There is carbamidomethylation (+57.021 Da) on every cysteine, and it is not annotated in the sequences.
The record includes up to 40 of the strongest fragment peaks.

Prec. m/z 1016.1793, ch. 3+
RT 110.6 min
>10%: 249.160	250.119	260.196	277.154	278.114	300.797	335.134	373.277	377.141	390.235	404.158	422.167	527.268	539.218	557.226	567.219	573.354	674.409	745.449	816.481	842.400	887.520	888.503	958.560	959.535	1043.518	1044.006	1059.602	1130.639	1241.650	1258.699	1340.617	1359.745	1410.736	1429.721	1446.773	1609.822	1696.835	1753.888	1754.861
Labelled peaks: y4 at 527.268, y18^2 at 1043.518, b2 at 277.154, b3 at 390.235, a2 at 249.160
Sequence: LYLEGTGINPSPVDLHEQQLSLN(deam)QHSR
ID confidence: weak
Neutral mass: 3045.516 Da

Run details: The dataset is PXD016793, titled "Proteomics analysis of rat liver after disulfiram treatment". This sample is of Rattus norvegicus origin. Conditions of this sample: strain: Sprague-Dawley; material: liver; treatment: none (standard diet alone); dose: 0 mg/kg body weight; medium: standard diet; time: 12 weeks. Peptides were produced with trypsin as the protease. Acquisition details: instrument Q Exactive, fragmentation HCD.